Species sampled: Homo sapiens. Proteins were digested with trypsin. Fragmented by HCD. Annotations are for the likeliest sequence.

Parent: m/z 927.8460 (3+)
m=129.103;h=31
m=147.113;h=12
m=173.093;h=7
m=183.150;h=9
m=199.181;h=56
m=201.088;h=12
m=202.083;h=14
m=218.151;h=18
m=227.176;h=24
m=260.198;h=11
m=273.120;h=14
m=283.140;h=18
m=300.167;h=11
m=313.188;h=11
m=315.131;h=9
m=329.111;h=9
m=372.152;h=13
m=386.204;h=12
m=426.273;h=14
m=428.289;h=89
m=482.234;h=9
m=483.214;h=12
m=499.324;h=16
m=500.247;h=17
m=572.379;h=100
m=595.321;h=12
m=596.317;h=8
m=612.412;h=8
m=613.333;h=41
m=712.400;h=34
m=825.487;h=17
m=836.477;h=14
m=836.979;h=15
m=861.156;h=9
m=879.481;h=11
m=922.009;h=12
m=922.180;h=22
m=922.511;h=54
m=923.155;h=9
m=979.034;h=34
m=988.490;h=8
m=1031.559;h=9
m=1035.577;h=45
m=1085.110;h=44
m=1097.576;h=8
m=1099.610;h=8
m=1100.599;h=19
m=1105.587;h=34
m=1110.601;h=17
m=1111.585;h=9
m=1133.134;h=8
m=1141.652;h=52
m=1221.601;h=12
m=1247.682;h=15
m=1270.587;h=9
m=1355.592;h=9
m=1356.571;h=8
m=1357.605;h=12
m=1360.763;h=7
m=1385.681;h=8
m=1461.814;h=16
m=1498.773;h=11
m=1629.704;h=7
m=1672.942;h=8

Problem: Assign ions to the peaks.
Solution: 147.113 -> y(1); 260.198 -> y(2); 572.379 -> y(5); 1247.682 -> y(10); 1360.763 -> y(11); 1461.814 -> y(12); 836.477 -> y(14)^2; 922.009 -> y(16)^2; 979.034 -> y(17)^2; 1035.577 -> y(18)^2; 1085.110 -> y(19)^2; 1141.652 -> y(20)^2; 861.156 -> y(23)^3; 201.088 -> b(2); 315.131 -> b(3); 372.152 -> b(4); 500.247 -> b(5); 613.333 -> b(6); 712.400 -> b(7); 825.487 -> b(8); 1110.601 -> b(11); 1105.587 -> b(20)^2; 129.103 -> y(1)-H2O; 1133.134 -> y(20)-NH3^2; 482.234 -> b(5)-H2O; 595.321 -> b(6)-H2O; 922.511 -> b(9)-NH3; 173.093 -> a(2); 922.180 -> p-NH3^3; 300.167 -> internal-NGK; 313.188 -> internal-PSK; 426.273 -> internal-PSKI; 836.979 -> y(14)^2 M+1

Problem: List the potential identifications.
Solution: AENGKLVINGNPITIFQERDPSKIK
Estimated probability: 99%